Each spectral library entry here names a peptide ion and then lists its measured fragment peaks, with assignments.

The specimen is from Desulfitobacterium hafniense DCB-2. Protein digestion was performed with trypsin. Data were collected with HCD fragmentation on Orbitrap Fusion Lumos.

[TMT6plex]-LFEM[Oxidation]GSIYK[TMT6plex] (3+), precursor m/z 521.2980
102.055: 32 imm E; 120.081: 111 imm F; 136.076: 223 imm Y; 155.082: 48; 173.129: 68 int. SI-CO; 175.120: 38; 178.254: 254; 201.124: 50 int. SI;
205.065: 40 int. M[Oxidation]G; 213.088: 83; 229.119: 42; 230.171: 416 whole tag; 248.182: 50; 248.644: 77; 259.076: 33 int. EM[Oxidation]-H2O; 277.086: 67 int. EM[Oxidation];
315.261: 91 a1; 317.204: 40; 328.704: 46; 343.256: 235 b1; 351.707: 114; 366.220: 53; 376.278: 568 y1; 383.706: 65;
386.262: 41; 393.236: 59; 400.730: 43; 409.736: 56; 414.728: 103; 416.272: 74; 433.299: 76; 457.774: 48;
458.258: 107; 462.330: 91 a2; 487.310: 245; 490.325: 429 b2; 493.299: 32; 496.282: 64; 504.337: 58; 539.342: 999 y2;
571.342: 95; 591.373: 91 a3; 600.395: 111; 615.369: 110; 619.368: 562 b3; 625.367: 37; 652.426: 202 y3; 684.428: 35;
702.405: 46 b4-CH4SO; 715.422: 391; 759.427: 76 b5-CH4SO; 766.403: 82 b4; 796.480: 47 y5; 801.468: 39; 813.540: 37; 818.464: 63;
823.425: 90 b5; 828.448: 87; 829.463: 377; 846.461: 43 b6-CH4SO; 882.462: 57 a6; 892.447: 60 b6-H2O; 893.449: 61 b6-H2O iso1; 910.457: 80 b6
Confidence in the match: 99%

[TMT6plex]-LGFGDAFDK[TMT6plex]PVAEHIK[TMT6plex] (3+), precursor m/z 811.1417
110.072: 68 imm H; 156.124: 52; 157.133: 37; 169.134: 29; 173.150: 56; 175.157: 38; 178.254: 54; 186.153: 50;
188.160: 46; 230.171: 999 whole tag; 230.178: 43; 267.110: 35 int. EH; 313.245: 32; 315.261: 127 a1; 338.147: 40 int. AEH; 343.256: 156 b1;
376.277: 324 y1; 400.278: 132 b2; 455.320: 28 int. K[TMT6plex]P; 489.362: 222 y2; 519.352: 71 a3; 534.269: 61 int. PVAEH; 547.347: 66 b3; 554.390: 30 int. K[TMT6plex]PV;
604.369: 44 b4; 626.422: 214 y3; 690.445: 191 y8^2; 691.400: 49 a5; 705.398: 92 b9^2; 719.396: 342 b5; 753.925: 30 b10^2; 754.470: 45;
755.465: 104 y4; 789.461: 49; 790.434: 62 b6; 803.459: 51 b11^2; 826.502: 147 y5; 838.977: 36 b12^2; 839.480: 48 b12^2 iso1; 857.013: 57 y11^2;
891.528: 34; 903.499: 60 b13^2; 904.001: 79 b13^2 iso1; 909.506: 36 a7; 937.504: 46 b7; 958.030: 45; 972.030: 55 b14^2; 1004.613: 32 y7-H2O;
1022.623: 246 y7; 1045.082: 32 y15^2; 1045.585: 46 y15^2 iso1; 1052.529: 408 b8; 1067.539: 29; 1069.554: 53; 1102.125: 39; 1129.636: 32;
1137.646: 58; 1138.145: 89; 1138.645: 149; 1222.759: 45; 1223.757: 60; 1224.764: 68; 1253.662: 29; 1254.669: 36
Confidence in the match: 99%

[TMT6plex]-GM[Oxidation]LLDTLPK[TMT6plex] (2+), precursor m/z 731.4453
110.072: 95; 116.071: 55; 120.081: 47; 136.483: 47; 173.151: 77; 175.120: 55; 178.252: 666; 183.150: 58;
188.160: 75; 194.011: 46; 230.171: 762 whole tag; 230.178: 56; 249.146: 45; 287.193: 118 b1; 313.969: 47; 317.204: 92;
342.236: 63; 370.232: 106 b2-CH4SO; 376.278: 333 y1; 410.025: 46; 417.193: 46; 429.304: 64; 455.319: 101 y2-H2O; 457.338: 58;
473.332: 942 y2; 483.316: 206 b3-CH4SO; 520.211: 48; 586.416: 109 y3; 590.634: 47; 596.401: 73 b4-CH4SO; 600.359: 64; 616.372: 115;
636.375: 122; 659.471: 52; 664.405: 153; 673.346: 55; 687.465: 215 y4; 688.698: 57; 690.442: 67; 695.430: 51;
699.447: 999 precursor-CH4SO^2; 711.429: 425 b5-CH4SO; 713.440: 71; 716.390: 55; 723.934: 51; 767.478: 46; 775.429: 59 b5; 798.812: 47;
802.493: 106 y5; 804.337: 53; 812.475: 264 b6-CH4SO; 845.517: 51; 856.504: 57; 876.472: 93 b6; 897.567: 134 y6-H2O; 915.574: 68 y6;
922.208: 53; 925.560: 256 b7-CH4SO; 989.561: 83 b7; 1028.663: 68 y7; 1239.755: 110; 1240.753: 160; 1242.763: 118; 1243.766: 143
Confidence in the match: 99%

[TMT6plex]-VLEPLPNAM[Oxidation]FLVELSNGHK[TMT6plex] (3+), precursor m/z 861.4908
110.072: 33 imm H; 116.071: 20; 120.081: 75 imm F; 138.055: 19; 167.082: 28; 178.252: 164; 184.109: 47 int. PN-CO; 188.160: 19;
212.103: 290 int. PN; 219.080: 47 int. AM[Oxidation]; 229.119: 25 int. VE; 230.163: 19; 230.171: 242 whole tag; 233.165: 27 int. FL-CO; 238.120: 27; 261.160: 27 int. FL;
267.117: 31; 283.141: 263 int. PNA; 284.125: 19; 301.245: 77 a1; 321.157: 22; 329.240: 144 b1; 349.152: 20; 366.150: 25 int. AM[Oxidation]F;
366.178: 70; 376.277: 204 y1; 408.197: 26 int. M[Oxidation]FL; 413.150: 40; 414.329: 22 a2; 430.177: 136 int. PNAM[Oxidation]; 442.325: 126 b2; 493.279: 21 int. PLPNA;
496.805: 42; 513.337: 106 y2; 532.323: 176; 543.373: 40 a3; 549.251: 23; 565.329: 20; 570.359: 105 y3; 571.367: 465 b3;
577.246: 23 int. PNAM[Oxidation]F; 667.376: 19 y4-NH3; 668.421: 130 b4; 684.401: 71 y4; 689.919: 22; 753.426: 21 y5-H2O; 753.510: 172 a5; 754.407: 29 y5-NH3;
763.495: 91 b5-H2O; 771.434: 202 y5; 780.502: 25; 781.505: 999 b5; 884.518: 133 y6; 992.601: 75 b7; 995.552: 29 y7-H2O; 996.544: 34 y7-NH3;
1013.561: 137 y7; 1035.643: 27 a8; 1063.639: 87 b8; 1112.630: 130 y8; 1146.677: 43 b9-CH4SO; 1210.674: 35 b9; 1225.714: 50 y9; 1372.777: 19 y10
Confidence in the match: 99%

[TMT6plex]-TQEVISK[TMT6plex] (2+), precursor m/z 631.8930
116.071: 31; 173.150: 82; 175.120: 56; 175.157: 42; 176.160: 80; 176.167: 42; 178.248: 30; 178.255: 114;
186.154: 79; 188.160: 85; 230.115: 37 int. QE-CO; 230.162: 27; 230.171: 999 whole tag; 230.178: 55; 258.110: 58 int. QE; 287.193: 83;
303.224: 171 a1; 313.208: 35; 331.219: 323 b1; 339.168: 26 int. QEV-H2O; 357.178: 35 int. QEV; 359.157: 33; 376.278: 249 y1; 430.288: 26;
431.284: 71 a2; 433.299: 26; 441.268: 35 b2-H2O; 445.253: 109; 459.279: 215 b2; 463.310: 483 y2; 544.296: 23; 560.327: 230 a3;
576.395: 362 y3; 588.322: 689 b3; 599.867: 32; 609.879: 61; 622.888: 115 precursor-H2O^2; 623.380: 37 precursor-NH3^2; 659.396: 141 a4; 675.463: 245 y4;
687.391: 575 b4; 772.479: 53 a5; 786.496: 24 y5-H2O; 800.475: 313 b5; 804.506: 152 y5; 818.431: 34; 869.496: 25 b6-H2O; 875.449: 28;
887.507: 93 b6; 905.516: 92; 915.538: 64 y6-NH3; 932.565: 182 y6; 1015.607: 23; 1033.613: 182; 1060.630: 25; 1086.641: 31;
1087.631: 74; 1090.639: 68; 1104.558: 32; 1104.653: 459; 1105.553: 49; 1105.650: 567; 1107.659: 498; 1108.564: 32
Confidence in the match: 99%

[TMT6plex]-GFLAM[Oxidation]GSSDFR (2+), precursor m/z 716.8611
112.087: 22 imm R-NH3; 116.071: 25; 120.081: 107 imm F; 158.093: 70 y1-NH3; 175.119: 170 y1; 178.251: 118; 186.153: 23; 188.160: 22;
190.098: 76; 230.171: 224 whole tag; 230.179: 22; 235.109: 25; 259.198: 38 a1; 287.192: 83 b1; 305.162: 111 y2-NH3; 322.188: 999 y2;
329.239: 25; 343.255: 27; 376.277: 48; 400.278: 35; 406.267: 270 a2; 407.132: 19; 434.262: 182 b2; 471.350: 21;
477.303: 21; 499.346: 61; 519.351: 106 a3; 524.248: 36 y4; 547.346: 194 b3; 590.389: 22 a4; 598.415: 43; 618.384: 231 b4;
619.248: 21; 645.343: 43; 649.822: 43; 668.301: 62 y6; 675.854: 20; 684.861: 561 precursor-CH4SO^2; 701.420: 75 b5-CH4SO; 709.350: 23;
723.308: 26; 751.339: 50 y7-CH4SO; 758.441: 66 b6-CH4SO; 765.418: 19 b5; 794.345: 47; 817.481: 26; 822.375: 71 y8-CH4SO; 845.476: 26 b7-CH4SO;
850.371: 38; 912.503: 21; 932.505: 21 b8-CH4SO; 935.460: 60 y9-CH4SO; 975.554: 24; 1029.522: 24; 1047.533: 376 b9-CH4SO; 1082.529: 38 y10-CH4SO;
1111.530: 34 b9; 1139.550: 52; 1140.597: 23; 1193.562: 30; 1196.577: 21; 1210.586: 114; 1211.588: 203; 1214.594: 133
Confidence in the match: 99%